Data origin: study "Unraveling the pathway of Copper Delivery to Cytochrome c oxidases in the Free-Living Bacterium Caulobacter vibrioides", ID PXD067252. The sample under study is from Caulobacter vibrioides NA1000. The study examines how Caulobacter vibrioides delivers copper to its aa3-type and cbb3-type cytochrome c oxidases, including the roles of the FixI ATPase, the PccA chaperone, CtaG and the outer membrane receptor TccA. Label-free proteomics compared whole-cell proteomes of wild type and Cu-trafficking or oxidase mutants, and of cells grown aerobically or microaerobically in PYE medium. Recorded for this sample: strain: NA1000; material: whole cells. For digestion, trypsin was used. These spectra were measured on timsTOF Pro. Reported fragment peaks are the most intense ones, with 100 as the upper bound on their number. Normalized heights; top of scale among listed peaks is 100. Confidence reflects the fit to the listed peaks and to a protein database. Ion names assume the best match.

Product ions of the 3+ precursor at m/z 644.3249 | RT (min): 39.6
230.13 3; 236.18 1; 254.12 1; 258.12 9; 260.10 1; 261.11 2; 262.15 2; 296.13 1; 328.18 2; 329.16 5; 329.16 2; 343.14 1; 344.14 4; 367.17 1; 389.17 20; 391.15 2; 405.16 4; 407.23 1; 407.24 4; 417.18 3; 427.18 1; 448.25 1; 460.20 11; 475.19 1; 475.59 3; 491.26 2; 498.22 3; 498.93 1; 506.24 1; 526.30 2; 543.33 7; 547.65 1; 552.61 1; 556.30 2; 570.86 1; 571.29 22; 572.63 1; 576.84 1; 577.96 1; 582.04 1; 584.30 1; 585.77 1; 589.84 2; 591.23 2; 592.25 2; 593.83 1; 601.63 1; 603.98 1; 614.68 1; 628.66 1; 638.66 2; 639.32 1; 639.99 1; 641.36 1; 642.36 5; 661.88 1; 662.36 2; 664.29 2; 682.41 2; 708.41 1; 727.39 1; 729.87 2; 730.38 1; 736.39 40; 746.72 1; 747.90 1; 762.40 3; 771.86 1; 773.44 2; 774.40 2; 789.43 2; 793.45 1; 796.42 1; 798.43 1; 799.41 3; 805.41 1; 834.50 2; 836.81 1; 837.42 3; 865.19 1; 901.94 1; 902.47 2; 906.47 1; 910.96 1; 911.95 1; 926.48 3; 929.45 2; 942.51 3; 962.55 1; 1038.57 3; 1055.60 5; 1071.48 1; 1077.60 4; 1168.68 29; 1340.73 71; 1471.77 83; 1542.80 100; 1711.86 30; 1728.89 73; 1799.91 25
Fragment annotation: 230.13 (int AW-CO) | 258.12 (int AW) | 260.10 (int AMG) | 329.16 (int AWA) | 389.17 (b3) | 407.24 (y7(2+)) | 417.18 (int MGDI) | 460.20 (b4) | 526.30 (y5-NH3) | 543.33 (y5) | 591.23 (b5) | 642.36 (y11(2+)) | 662.36 (y12-NH3(2+)) | 682.41 (y6-NH3) | 727.39 (y13-H2O(2+)) | 736.39 (y13(2+)) | 942.51 (y8) | 1038.57 (y9-NH3) | 1055.60 (y9) | 1168.68 (y10) | 1340.73 (y12) | 1471.77 (y13) | 1542.80 (y14) | 1711.86 (y15-NH3) | 1728.89 (y15) | 1799.91 (y16)
Shortlist:
* MAWAMGDIIENRPALSR (prob. 0.99)
Formula: C83H135N25O24S2
Mass error: -1.3 ppm
Share of listed intensity explained: 79%
Cleavages seen: 11 of 16
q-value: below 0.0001
Organism: Caulobacter vibrioides
Precursor neutral mass: 1929.953 Da